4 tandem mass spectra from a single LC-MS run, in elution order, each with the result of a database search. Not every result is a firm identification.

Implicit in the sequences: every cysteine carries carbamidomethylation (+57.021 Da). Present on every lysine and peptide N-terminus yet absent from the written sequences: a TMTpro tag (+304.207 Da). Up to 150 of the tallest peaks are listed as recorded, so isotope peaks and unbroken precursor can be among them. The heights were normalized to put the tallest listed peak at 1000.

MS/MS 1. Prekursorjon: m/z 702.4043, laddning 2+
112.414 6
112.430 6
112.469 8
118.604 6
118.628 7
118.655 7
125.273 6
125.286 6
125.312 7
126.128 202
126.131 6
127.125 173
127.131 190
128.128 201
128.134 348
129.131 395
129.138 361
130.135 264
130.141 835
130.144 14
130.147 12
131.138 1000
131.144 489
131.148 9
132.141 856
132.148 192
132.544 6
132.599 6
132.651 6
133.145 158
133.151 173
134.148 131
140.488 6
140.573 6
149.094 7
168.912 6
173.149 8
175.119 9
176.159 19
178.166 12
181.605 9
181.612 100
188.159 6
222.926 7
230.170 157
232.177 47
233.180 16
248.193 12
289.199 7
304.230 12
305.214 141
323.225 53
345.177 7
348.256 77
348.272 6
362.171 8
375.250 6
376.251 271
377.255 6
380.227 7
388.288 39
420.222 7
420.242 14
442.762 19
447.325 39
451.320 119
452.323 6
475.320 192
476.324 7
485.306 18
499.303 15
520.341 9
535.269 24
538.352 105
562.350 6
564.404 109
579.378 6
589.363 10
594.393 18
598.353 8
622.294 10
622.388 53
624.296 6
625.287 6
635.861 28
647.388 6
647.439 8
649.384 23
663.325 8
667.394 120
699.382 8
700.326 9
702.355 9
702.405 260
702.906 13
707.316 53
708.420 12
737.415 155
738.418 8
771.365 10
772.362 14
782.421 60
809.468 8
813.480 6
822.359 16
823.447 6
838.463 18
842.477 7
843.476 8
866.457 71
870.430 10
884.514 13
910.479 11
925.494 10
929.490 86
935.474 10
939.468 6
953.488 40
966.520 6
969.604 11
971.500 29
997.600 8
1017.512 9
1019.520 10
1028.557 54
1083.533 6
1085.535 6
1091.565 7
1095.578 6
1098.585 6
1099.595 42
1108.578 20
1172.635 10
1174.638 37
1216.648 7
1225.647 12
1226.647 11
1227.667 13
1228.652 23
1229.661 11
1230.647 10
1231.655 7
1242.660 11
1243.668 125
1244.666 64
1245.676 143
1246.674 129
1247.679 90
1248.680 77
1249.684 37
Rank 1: AVFDESK (confidence 0.99)
Ion assignments: 451.320 y1, 538.352 y2, 667.394 y3, 782.421 y4, 929.490 y5, 1028.557 y6, 376.251 b1, 475.320 b2, 622.388 b3, 737.415 b4, 866.457 b5, 953.488 b6, 520.341 y2-H2O, 649.384 y3-H2O, 935.474 b6-H2O, 348.256 a1, 447.325 a2, 594.393 a3, 838.463 a5, 925.494 a6, 702.405 parent^2+, 362.171 internal VFD, 305.214 whole tag, 126.128 tag reporter, 126.131 tag reporter, 127.125 tag reporter, 127.131 tag reporter, 128.128 tag reporter, 128.134 tag reporter, 129.131 tag reporter, 129.138 tag reporter, 130.135 tag reporter, 130.141 tag reporter, 130.144 tag reporter, 130.147 tag reporter, 131.138 tag reporter, 131.144 tag reporter, 131.148 tag reporter, 132.141 tag reporter, 132.148 tag reporter, 133.145 tag reporter, 133.151 tag reporter, 134.148 tag reporter, 377.255 b1 iso1, 452.323 y1 iso1, 476.324 b2 iso1, 702.906 parent^2+ iso1, 738.418 b4 iso1

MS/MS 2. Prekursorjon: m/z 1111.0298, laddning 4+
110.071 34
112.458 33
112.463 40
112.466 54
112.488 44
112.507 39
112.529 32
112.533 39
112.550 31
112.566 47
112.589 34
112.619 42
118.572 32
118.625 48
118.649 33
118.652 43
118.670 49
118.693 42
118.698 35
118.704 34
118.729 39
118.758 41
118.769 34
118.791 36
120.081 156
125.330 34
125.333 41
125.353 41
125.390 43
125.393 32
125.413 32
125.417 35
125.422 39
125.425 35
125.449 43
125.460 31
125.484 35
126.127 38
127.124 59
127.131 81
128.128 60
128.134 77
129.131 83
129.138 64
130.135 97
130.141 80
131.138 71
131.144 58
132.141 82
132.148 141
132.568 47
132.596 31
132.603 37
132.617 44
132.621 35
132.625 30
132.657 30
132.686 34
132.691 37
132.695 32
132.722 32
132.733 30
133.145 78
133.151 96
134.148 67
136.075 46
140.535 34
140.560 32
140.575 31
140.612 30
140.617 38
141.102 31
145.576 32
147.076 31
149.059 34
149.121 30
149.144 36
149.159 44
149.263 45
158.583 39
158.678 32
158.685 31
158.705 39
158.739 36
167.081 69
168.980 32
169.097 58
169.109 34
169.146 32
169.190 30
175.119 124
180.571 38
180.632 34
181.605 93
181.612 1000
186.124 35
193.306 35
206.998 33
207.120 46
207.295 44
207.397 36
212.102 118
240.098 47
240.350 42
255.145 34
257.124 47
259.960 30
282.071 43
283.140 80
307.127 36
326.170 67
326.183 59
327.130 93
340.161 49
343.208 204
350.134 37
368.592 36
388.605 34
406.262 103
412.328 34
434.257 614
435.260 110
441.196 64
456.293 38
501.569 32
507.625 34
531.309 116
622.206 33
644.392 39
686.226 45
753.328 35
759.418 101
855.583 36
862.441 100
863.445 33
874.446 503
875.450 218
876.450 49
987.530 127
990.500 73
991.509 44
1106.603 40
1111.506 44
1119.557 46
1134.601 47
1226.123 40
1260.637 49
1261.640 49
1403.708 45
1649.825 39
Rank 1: EPLDDLFPNDEDDPGQGIQQQHSSAAAAAQQGGYEIPAR via the M+1 peak (confidence 0.85); else something else (confidence 0.15)
Ion assignments: 175.119 y1, 343.208 y3, 456.293 y4, 862.441 y8, 990.500 y9, 1260.637 y12, 434.257 b1, 531.309 b2, 644.392 b3, 759.418 b4, 874.446 b5, 987.530 b6, 1134.601 b7, 326.183 y3-NH3, 406.262 a1, 1106.603 a7, 283.140 internal PGQ, 326.170 internal PLD, 327.130 internal PND, 340.161 internal PGQG, 350.134 internal GYE, 441.196 internal PLDD, 686.226 internal PNDEDD, 110.071 imm H, 120.081 imm F, 136.075 imm Y, 126.127 tag reporter, 127.124 tag reporter, 127.131 tag reporter, 128.128 tag reporter, 128.134 tag reporter, 129.131 tag reporter, 129.138 tag reporter, 130.135 tag reporter, 130.141 tag reporter, 131.138 tag reporter, 131.144 tag reporter, 132.141 tag reporter, 132.148 tag reporter, 133.145 tag reporter, 133.151 tag reporter, 134.148 tag reporter, 435.260 b1 iso1, 863.445 y8 iso1, 875.450 b5 iso1, 876.450 b5 iso2, 991.509 y9 iso1, 1261.640 y12 iso1

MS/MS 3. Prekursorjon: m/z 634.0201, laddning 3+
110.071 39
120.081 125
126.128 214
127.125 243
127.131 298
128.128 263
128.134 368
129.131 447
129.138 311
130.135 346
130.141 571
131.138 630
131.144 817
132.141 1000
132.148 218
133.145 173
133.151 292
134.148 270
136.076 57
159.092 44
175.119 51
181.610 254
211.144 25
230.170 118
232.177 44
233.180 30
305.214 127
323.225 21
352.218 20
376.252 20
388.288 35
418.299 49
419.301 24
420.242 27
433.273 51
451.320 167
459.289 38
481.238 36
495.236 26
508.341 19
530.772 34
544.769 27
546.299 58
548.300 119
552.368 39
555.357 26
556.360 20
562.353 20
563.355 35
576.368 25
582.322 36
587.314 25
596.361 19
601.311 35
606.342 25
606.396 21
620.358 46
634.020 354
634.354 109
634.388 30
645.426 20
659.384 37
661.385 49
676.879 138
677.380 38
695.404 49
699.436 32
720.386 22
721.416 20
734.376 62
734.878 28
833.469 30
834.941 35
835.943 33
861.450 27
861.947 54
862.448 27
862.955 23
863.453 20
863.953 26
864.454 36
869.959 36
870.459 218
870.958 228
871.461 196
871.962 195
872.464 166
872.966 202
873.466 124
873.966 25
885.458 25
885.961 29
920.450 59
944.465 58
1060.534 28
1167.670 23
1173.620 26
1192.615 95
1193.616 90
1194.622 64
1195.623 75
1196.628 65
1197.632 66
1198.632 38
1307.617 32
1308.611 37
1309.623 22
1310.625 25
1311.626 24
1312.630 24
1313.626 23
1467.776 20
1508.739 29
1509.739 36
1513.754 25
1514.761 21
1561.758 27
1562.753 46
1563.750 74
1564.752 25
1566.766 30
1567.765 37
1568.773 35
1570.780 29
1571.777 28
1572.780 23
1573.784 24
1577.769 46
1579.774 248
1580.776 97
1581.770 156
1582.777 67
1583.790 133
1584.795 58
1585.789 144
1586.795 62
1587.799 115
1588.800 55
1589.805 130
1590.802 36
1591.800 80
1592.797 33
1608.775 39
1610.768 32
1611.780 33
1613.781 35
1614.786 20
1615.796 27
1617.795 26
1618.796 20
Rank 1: unknown

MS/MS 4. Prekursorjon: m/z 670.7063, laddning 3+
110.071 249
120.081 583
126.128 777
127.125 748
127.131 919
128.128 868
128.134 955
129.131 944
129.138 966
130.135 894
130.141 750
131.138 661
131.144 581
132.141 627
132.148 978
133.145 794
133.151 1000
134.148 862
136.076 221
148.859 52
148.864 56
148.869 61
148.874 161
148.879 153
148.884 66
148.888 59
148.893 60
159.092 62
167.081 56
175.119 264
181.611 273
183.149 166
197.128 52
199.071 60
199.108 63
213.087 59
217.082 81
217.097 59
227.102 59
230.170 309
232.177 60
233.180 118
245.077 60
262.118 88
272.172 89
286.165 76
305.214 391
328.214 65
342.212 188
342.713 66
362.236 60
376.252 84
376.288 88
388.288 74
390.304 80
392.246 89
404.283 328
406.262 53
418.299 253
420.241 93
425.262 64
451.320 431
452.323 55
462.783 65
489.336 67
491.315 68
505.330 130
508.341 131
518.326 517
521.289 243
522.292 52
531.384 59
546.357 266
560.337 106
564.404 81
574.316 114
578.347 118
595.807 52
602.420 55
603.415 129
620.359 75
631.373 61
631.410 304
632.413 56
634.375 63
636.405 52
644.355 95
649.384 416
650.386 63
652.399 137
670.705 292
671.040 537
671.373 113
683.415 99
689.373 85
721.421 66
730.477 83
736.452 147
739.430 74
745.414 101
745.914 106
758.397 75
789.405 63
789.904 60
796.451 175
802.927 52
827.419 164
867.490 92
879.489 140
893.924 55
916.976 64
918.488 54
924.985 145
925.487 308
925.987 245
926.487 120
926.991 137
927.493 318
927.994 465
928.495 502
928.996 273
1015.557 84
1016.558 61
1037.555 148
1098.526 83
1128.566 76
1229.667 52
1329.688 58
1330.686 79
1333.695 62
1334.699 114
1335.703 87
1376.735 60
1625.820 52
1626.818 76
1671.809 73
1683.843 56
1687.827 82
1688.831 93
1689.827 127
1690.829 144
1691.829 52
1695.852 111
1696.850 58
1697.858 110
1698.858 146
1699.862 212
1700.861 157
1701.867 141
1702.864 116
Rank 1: unknown

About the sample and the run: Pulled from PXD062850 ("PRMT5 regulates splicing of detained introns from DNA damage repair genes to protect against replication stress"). Source organism: Homo sapiens. The sample: material: Merkel cell carcinoma cells. The digest was prepared with trypsin. Spectra from Orbitrap Eclipse, fragmentation method HCD.